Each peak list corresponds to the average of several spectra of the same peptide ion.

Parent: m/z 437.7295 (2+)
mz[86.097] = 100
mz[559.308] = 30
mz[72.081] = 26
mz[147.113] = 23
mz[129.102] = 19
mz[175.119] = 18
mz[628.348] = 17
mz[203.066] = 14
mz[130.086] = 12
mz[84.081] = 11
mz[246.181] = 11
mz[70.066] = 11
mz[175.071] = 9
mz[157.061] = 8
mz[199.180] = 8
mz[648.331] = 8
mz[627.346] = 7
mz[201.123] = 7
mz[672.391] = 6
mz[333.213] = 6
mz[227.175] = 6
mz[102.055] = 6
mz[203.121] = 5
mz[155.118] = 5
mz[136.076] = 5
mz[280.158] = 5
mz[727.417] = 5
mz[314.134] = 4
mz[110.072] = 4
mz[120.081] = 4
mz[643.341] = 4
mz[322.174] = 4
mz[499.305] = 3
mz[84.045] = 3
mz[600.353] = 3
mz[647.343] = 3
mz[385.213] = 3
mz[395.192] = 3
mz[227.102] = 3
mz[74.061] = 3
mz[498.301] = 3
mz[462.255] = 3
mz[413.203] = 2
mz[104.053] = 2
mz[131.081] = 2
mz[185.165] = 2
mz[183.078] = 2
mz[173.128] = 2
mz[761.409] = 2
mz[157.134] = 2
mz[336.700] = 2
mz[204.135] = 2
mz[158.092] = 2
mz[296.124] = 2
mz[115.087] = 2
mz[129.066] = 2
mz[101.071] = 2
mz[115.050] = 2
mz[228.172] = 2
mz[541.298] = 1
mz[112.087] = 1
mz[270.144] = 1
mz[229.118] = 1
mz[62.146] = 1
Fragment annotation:
| m/z | ion |
|---|---|
| 147.113 | y1 +K |
| 246.181 | y2 +V |
| 333.213 | y3 +S |
| 462.255 | y4 +E |
| 559.308 | y5 +P |
| 280.158 | y5²⁺ |
| 672.391 | y6 +L |
| 336.700 | y6²⁺ |
| 203.066 | b2 +SD |
| 413.203 | b4 +LP |
| 129.102 | y1-H2O |
| 130.086 | y1-NH3 |
| 228.172 | y2-H2O |
| 541.298 | y5-H2O |
| 395.192 | b4-H2O |
| 175.071 | a2 |
| 385.213 | a4 |
| 201.123 | internal DL-CO |
| 227.102 | internal PE |
| 229.118 | internal DL |
| 296.124 | internal PES-H2O |
| 314.134 | internal PES |
| 70.066 | immonium P |
| 72.081 | immonium V |
| 84.045 | immonium E-H2O |
| 84.081 | immonium K-NH3 |
| 86.097 | immonium L/I |
| 102.055 | immonium E |
Candidates, best first:
* SDLPESVK (0.99)
PTMs: none; Formula: C37H63N9O15; Matched intensity: 68%; Source protein: Putative cation transport regulator ChaB (chaB, P0AE63); Residues whose order the peaks leave open: S1-D2

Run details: Taxon: Escherichia coli. The peptide ions were fragmented by HCD.